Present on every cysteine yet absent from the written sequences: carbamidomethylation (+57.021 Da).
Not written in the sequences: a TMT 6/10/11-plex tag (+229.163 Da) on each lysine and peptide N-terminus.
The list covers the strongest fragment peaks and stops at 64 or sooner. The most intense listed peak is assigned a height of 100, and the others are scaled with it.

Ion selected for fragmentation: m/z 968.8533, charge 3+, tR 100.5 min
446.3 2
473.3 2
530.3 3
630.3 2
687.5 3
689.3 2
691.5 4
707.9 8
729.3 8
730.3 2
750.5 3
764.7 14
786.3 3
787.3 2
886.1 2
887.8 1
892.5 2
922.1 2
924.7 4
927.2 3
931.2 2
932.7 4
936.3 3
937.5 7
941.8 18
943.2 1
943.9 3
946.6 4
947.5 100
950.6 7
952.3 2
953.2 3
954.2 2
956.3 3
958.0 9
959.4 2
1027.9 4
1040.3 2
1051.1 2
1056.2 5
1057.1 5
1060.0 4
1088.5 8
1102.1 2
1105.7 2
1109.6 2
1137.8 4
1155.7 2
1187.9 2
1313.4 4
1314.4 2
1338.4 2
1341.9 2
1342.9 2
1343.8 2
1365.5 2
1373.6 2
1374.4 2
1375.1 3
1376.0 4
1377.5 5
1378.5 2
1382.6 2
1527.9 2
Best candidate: SEALGVGDVKLPCEM[Oxidation]DAQGPK - confident
Theoretical neutral mass: 2903.5341 Da
Precursor mass error: +1.4 ppm
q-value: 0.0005
Protein match: Testin (TES, Q9UGI8)
Neutral mass: 2903.538 Da
Order not shown by the fragments: S1-L4, G5-V6, G7-K10, P12-E14, M15-D16, A17-Q18, G19-K21
Peak assignments: [(530.3, "y(3)"), (729.3, "y(5)"), (1377.5, "y(10)"), (1060.0, "y(15)^2+"), (630.3, "b(4)"), (786.3, "b(6)"), (707.9, "b(10)^2+"), (1527.9, "b(11)"), (764.7, "b(11)^2+"), (958.0, "b(14)^2+"), (1088.5, "b(16)^2+"), (1187.9, "b(18)^2+"), (730.3, "y(5) isotope"), (787.3, "b(6) isotope"), (1378.5, "y(10) isotope")]

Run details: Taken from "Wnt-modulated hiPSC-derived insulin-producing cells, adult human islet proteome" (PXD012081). Sample origin: Homo sapiens. Recorded for this sample: run type: fraction series; material: hiPSC-derived pancreatic endocrine cells and adult pancreatic islets (mixed in TMT pool); extract: basic pH reversed-phase peptide fraction. The proteins had been digested by trypsin. Precursors were fragmented using CID; instrument: Orbitrap Fusion. Low-resolution MS/MS; allow 0.5 m/z on fragment masses.